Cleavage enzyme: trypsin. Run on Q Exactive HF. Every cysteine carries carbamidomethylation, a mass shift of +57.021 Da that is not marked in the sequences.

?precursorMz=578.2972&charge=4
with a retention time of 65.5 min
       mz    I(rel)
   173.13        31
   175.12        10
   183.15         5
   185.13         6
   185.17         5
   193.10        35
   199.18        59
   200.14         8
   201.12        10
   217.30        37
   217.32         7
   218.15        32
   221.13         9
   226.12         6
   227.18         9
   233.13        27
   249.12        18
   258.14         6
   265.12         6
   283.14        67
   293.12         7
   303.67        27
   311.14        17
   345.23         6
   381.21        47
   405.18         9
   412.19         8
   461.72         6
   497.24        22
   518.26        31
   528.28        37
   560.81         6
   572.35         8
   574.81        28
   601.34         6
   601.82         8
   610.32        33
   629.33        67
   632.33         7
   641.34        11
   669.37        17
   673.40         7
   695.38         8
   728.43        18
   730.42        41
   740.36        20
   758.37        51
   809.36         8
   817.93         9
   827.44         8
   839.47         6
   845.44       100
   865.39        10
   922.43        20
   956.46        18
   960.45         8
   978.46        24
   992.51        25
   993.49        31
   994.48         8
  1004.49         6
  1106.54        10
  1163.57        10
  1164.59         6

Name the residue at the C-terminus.
K, lysine.

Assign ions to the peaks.
y_2+ +AK	218.15
y_3+ +Y	381.21
y_4+ +F	528.28
y_5+ +T	629.33
y_6+ +E	758.37
y_8+ +GY	978.46
b_2+ +II	227.18
b_9++	518.26
b_10++ +L	574.81
b_11++ +A	610.32
b_13++ +IG	695.38
y_2-H2O+	200.14
y_2-NH3+	201.12
y_6-H2O+	740.36
y_8-H2O+	960.45
a_2+	199.18

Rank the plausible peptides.
IIKNDANHELAIGYETFYAK
Reliability: confident